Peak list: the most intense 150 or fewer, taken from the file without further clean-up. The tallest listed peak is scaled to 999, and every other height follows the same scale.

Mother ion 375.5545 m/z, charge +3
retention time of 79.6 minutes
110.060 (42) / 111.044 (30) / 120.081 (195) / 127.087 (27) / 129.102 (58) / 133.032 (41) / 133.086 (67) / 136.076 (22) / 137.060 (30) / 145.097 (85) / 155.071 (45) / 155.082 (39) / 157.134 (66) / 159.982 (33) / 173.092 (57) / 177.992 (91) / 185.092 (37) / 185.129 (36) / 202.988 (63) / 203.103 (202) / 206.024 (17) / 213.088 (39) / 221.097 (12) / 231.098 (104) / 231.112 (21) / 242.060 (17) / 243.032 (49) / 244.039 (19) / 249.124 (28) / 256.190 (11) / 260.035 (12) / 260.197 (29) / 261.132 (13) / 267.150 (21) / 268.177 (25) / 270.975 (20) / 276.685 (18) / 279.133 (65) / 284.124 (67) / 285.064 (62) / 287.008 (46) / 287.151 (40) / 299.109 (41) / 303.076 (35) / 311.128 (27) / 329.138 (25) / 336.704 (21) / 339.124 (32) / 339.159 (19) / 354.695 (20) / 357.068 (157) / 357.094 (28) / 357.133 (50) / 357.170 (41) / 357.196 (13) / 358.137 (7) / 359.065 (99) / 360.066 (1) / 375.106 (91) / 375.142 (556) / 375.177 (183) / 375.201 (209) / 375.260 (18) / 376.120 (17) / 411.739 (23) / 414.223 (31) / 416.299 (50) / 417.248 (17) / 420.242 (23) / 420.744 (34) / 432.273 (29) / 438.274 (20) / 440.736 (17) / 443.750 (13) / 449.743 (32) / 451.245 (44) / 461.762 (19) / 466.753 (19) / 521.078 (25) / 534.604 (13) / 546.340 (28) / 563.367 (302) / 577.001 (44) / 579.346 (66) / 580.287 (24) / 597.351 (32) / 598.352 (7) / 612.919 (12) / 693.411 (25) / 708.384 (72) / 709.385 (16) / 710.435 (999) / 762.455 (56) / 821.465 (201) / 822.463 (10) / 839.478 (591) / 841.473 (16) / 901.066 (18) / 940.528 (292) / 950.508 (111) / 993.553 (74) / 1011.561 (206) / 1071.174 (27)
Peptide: IATEFFRKL (99%)
Calculated mass: 1123.6390 Da; Mass error: +2.4 ppm; Share of listed intensity explained: 51%; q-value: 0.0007; Protein: Ras-interacting protein 1 (RASIP1, Q5U651); Taxon: Homo sapiens
Assigned peaks: 710.435 = y5, 839.478 = y6, 563.367 = y4, 940.528 = y7, 1011.561 = y8, 203.103 = internal TE-CO, 821.465 = y6-H2O, 120.081 = immonium F, 231.098 = internal TE, 145.097 = internal AT-CO, 993.553 = b8, 157.134 = a2, 173.092 = internal AT, 416.299 = y3, 451.245 = internal FFR, 213.088 = internal TE-H2O, 155.082 = internal AT-H2O, 185.129 = b2, 260.197 = y2, 432.273 = internal FRK, 546.340 = y4-NH3, 693.411 = y5-NH3, 580.287 = internal EFFR, 420.242 = y6++, 461.762 = y7-H2O++, 822.463 = y6-H2O iso1

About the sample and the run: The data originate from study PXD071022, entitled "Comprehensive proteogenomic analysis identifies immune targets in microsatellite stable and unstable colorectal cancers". The sample was obtained from Homo sapiens. Sample conditions: material: primary tumor tissue (colon); clinical group: colorectal adenocarcinoma; extract: HLA class I peptides (W6/32 immunoprecipitation). Digestion protocol: none (no protease). The mass spectrometer was Orbitrap Ascend.